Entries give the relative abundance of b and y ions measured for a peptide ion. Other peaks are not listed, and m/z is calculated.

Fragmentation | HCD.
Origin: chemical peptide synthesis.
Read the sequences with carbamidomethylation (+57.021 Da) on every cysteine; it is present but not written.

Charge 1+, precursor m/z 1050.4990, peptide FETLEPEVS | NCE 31
205.12 [9] [y2]
277.12 [31] [b2]
378.17 [41] [b3]
431.21 [100] [y4]
491.25 [14] [b4]
560.26 [7] [y5]
620.29 [10] [b5]

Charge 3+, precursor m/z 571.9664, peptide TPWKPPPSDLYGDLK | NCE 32
147.11 [32] [y1]
199.11 [26] [b2]
257.14 [1] [b4++]
260.20 [100] [y2]
298.16 [33] [y5++]
305.67 [14] [b5++]
354.20 [27] [b6++]
354.70 [10] [y6++]
375.22 [4] [y3]
385.19 [10] [b3]
402.72 [4] [b7++]
432.25 [26] [y4]
446.24 [3] [b8++]
503.75 [18] [b9++]
504.26 [16] [y9++]
513.28 [13] [b4]
552.78 [29] [y10++]
560.30 [11] [b10++]
595.31 [53] [y5]
601.31 [93] [y11++]
610.33 [13] [b5]
641.83 [2] [b11++]
665.36 [22] [y12++]
707.39 [4] [b6]
708.39 [23] [y6]
727.85 [5] [b13++]
758.40 [8] [y13++]
806.92 [4] [y14++]
823.42 [20] [y7]
891.47 [1] [b8]
910.45 [25] [y8]
1006.50 [10] [b9]
1007.50 [35] [y9]
1104.56 [12] [y10]
1119.58 [7] [b10]
1201.61 [43] [y11]

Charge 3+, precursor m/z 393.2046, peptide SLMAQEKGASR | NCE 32
175.12 [19] [y1]
201.12 [34] [b2]
259.66 [7] [y5++]
262.15 [8] [y2]
324.18 [3] [y6++]
333.19 [8] [y3]
388.21 [17] [y7++]
390.21 [97] [y4]
423.73 [100] [y8++]
489.25 [93] [y9++]
518.30 [73] [y5]
545.79 [5] [y10++]
647.35 [92] [y6]
775.41 [42] [y7]
846.44 [29] [y8]

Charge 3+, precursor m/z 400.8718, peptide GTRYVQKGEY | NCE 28
158.09 [1] [b3++]
159.08 [20] [b2]
182.08 [89] [y1]
239.62 [4] [b4++]
289.16 [11] [b5++]
311.12 [2] [y2]
312.65 [3] [y5++]
315.18 [49] [b3]
353.19 [4] [b6++]
362.19 [2] [y6++]
417.24 [8] [b7++]
445.75 [26] [b8++]
478.24 [87] [b4]
496.24 [64] [y4]
510.27 [100] [b9++]
521.77 [49] [y8++]
572.29 [15] [y9++]
577.31 [41] [b5]
624.30 [62] [y5]
705.37 [40] [b6]
833.46 [4] [b7]

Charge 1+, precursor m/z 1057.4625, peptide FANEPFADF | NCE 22
333.16 [2] [b3]
462.20 [10] [b4]
559.25 [5] [b5]
596.27 [100] [y5]
706.32 [10] [b6]
725.31 [7] [y6]
777.36 [26] [b7]
839.36 [6] [y7]
892.38 [22] [b8]

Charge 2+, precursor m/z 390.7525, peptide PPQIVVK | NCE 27
147.11 [37] [y1]
195.11 [3] [b2]
246.18 [13] [y2]
323.17 [7] [b3]
342.23 [64] [y6++]
345.25 [7] [y3]
436.26 [32] [b4]
458.33 [8] [y4]
535.32 [53] [b5]
586.39 [9] [y5]
634.39 [29] [b6]
683.45 [100] [y6]

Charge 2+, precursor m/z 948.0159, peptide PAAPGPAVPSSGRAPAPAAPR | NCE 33
169.10 [14] [b2]
175.12 [10] [y1]
240.13 [18] [b3]
272.17 [12] [y2]
337.19 [2] [b4]
343.21 [2] [y3]
511.30 [11] [y5]
562.30 [11] [b7]
617.84 [11] [y13++]
661.37 [24] [b8]
667.37 [4] [y14++]
679.39 [16] [y7]
692.87 [5] [b16++]
750.43 [16] [y8]
751.42 [15] [y16++]
812.43 [2] [b19++]
828.45 [100] [y18++]
863.97 [34] [y19++]
899.49 [11] [y20++]
1137.61 [2] [y12]
1216.64 [6] [b14]
1234.67 [19] [y13]
1333.73 [2] [y14]
1384.73 [10] [b16]
1623.86 [2] [b19]